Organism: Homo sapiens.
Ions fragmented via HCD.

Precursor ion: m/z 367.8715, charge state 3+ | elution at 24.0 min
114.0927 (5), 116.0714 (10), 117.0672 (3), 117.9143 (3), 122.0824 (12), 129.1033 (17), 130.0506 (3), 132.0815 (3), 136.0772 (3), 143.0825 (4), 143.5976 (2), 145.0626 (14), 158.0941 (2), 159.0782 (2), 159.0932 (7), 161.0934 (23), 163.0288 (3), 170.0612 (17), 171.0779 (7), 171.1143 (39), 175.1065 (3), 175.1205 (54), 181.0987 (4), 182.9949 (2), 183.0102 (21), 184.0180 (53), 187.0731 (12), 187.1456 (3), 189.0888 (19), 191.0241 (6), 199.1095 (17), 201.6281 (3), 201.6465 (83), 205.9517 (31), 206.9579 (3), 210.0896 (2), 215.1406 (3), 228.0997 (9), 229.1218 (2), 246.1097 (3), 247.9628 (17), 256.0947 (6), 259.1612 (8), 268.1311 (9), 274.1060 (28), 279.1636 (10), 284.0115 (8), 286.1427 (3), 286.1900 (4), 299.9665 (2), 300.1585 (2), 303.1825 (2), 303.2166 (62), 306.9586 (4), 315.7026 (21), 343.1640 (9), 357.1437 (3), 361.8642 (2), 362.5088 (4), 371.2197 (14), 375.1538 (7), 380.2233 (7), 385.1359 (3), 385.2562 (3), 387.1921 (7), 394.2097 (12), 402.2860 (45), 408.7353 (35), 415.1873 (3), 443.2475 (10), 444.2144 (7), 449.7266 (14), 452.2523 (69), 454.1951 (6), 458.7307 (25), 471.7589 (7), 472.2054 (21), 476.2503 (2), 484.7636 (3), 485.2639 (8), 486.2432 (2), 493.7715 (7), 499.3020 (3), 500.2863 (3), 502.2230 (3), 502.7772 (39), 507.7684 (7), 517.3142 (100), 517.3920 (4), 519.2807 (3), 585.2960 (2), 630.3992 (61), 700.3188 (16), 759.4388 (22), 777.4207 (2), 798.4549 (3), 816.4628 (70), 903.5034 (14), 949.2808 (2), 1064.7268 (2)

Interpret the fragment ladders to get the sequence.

Neutral mass 1100.593 Da (precursor m/z 367.8715, 3+).

y series read C-terminus first; origin at water plus a proton (19.018):
y1 175.1205: +156.1027 = R
y2 303.2166: +128.0961 = K
y3 402.2860: +99.0694 = V
y4 517.3142: +115.0282 = D
y5 630.3992: +113.0850 = L/I
y6 759.4388: +129.0396 = E
y7 816.4628: +57.0240 = G
y8 903.5034: +87.0406 = S
Gap between the last y ion and the whole peptide (MH+): 198.10 = perhaps P + T (order unknown)

b-ion series, N-terminus onward, starting at 1.007 (a proton):
b2 199.1095: +198.1022 = perhaps P + T (order unknown)
b3 286.1427: +87.0332 = S
b4 343.1640: +57.0213 = G
b5 472.2054: +129.0414 = E
b6 585.2960: +113.0906 = L/I
b7 700.3188: +115.0228 = D
What remains between the final b ion and the whole peptide (MH+, less water)? 383.27 = a stretch of undetermined residues

The steps fix [198.1022 Da]SGELDVKR, where a mass stands for residues that they leave open. L is written for L/I.

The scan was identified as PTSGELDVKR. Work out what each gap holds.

198.1022: PT, 198.100 by calculation
Total: 1100.583 Da calculated, 1100.593 Da from the precursor.

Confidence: secure
Fragment assignments:
y1 175.1205
y2 303.2166
y3 402.2860
y3++ 201.6465
y4 517.3142
y4++ 259.1612
y5 630.3992
y5++ 315.7026
y6 759.4388
y6++ 380.2233
y7 816.4628
y7++ 408.7353
y8 903.5034
y8++ 452.2523
y9++ 502.7772
b2 199.1095
b3 286.1427
b4 343.1640
b5 472.2054
b6 585.2960
b7 700.3188
y1-NH3 158.0941
y2-NH3 286.1900
y2-NH3++ 143.5976
y3-NH3 385.2562
y4-H2O 499.3020
y4-NH3 500.2863
y6-H2O++ 371.2197
y7-H2O 798.4549
y8-H2O++ 443.2475
y9-H2O++ 493.7715
b2-H2O 181.0987
b3-H2O 268.1311
b5-H2O 454.1951
a2 171.1143
a5 444.2144
p-H2O+++ 361.8642
int. SG-CO 117.0672
int. SG 145.0626
int. GE-CO 159.0782
int. TS-CO 161.0934
int. TS-H2O 171.0779
int. GE 187.0731
int. TS 189.0888
int. TSG-H2O 228.0997
int. LD 229.1218
int. TSG 246.1097
int. SGE-H2O 256.0947
int. SGE 274.1060
int. GEL 300.1585
int. TSGE 375.1538
int. SGEL 387.1921
int. GELD 415.1873